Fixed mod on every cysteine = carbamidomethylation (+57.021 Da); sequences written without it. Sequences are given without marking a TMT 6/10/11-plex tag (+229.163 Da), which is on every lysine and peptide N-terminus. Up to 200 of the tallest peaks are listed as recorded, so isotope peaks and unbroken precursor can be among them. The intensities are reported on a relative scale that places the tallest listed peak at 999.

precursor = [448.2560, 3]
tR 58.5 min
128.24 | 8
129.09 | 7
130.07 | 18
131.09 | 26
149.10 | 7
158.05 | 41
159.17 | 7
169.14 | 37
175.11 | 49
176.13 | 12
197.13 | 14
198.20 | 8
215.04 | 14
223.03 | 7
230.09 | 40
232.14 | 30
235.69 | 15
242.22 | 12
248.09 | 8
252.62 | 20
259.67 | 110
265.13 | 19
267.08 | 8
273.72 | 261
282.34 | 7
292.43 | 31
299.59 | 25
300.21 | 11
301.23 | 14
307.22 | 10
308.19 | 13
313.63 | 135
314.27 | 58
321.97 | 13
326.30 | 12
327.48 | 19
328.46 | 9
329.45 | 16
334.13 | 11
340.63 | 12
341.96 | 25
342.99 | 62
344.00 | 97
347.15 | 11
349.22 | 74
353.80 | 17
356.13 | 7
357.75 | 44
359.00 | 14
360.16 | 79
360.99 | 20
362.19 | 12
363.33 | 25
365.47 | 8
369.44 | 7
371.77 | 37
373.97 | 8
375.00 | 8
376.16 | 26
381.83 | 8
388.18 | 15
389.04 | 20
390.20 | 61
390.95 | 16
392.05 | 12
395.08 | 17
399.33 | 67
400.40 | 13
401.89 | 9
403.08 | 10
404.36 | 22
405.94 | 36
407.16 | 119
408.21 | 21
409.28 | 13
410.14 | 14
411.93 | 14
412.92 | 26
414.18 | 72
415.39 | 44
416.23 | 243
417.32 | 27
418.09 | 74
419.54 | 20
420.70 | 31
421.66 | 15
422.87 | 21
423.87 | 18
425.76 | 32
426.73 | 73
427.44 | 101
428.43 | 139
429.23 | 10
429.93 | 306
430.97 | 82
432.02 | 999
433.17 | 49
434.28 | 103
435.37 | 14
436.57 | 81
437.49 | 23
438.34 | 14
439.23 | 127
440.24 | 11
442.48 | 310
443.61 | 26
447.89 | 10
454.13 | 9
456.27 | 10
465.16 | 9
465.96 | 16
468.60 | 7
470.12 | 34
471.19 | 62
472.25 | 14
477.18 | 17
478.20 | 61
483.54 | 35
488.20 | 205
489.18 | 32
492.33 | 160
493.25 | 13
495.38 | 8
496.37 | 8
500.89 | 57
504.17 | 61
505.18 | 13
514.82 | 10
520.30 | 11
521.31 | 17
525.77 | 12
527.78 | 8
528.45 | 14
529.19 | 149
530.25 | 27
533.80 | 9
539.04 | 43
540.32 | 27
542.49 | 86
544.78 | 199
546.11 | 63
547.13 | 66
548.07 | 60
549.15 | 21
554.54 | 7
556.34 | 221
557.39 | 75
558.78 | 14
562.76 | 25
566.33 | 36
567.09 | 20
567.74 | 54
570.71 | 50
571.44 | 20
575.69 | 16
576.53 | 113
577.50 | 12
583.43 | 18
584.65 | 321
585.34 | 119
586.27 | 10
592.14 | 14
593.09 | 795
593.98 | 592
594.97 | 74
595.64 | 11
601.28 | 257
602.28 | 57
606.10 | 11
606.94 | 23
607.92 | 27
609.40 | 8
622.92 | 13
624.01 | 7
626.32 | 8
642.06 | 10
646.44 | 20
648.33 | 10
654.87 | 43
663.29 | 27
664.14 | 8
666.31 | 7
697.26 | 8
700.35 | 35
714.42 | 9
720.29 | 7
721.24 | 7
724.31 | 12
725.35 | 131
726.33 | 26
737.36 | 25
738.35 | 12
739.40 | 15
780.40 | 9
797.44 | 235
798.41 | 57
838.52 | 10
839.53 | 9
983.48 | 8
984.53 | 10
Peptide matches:
1) CRPVLQQGR [confident, 99%]
Mods: only the fixed ones; Monoisotopic mass: 1341.7502 Da; Mass error: -3.0 ppm; Explained intensity: 27%; Bond coverage: 8 of 8; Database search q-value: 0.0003; From protein: Clathrin heavy chain 1 (Cltc, P11442); Position in protein: 436-444; Species: Rattus norvegicus; Specificity: one end was not made by the enzyme; Residues the ladder does not order: none
Peak assignments:
  175.11 y1
  232.14 y2
  360.16 y3
  488.20 y4
  601.28 y5
  700.35 y6
  797.44 y7
  390.20 b1
  546.11 b2
  273.72 b2²⁺
  428.43 b5²⁺
  492.33 b6²⁺
  556.34 b7²⁺
  584.65 b8²⁺
  529.19 b2-NH3
  725.35 b4-NH3
  442.48 p-H2O³⁺
  360.99 y3+i
  489.18 y4+i
  530.25 b2-NH3+i
  602.28 y5+i
  726.33 b4-NH3+i
  798.41 y7+i

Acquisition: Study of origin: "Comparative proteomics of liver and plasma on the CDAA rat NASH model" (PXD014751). Taxonomy: Rattus norvegicus. Rats were fed a choline-deficient L-amino acid-defined (CDAA) diet with cholesterol to induce NASH or a choline-supplemented (CSAA) control diet, and liver and plasma were profiled by TMT proteomics at 12 weeks to find fibrosis-predictive plasma biomarkers. Healthy and diseased animals were distributed equally across TMT plexes, and the results were integrated with liver RNA-Seq and histology. Enzymatic digestion was performed using trypsin. Note that the data were acquired on Orbitrap Fusion Lumos with CID fragmentation. Fragments were measured at unit resolution, so match them within 0.5 m/z.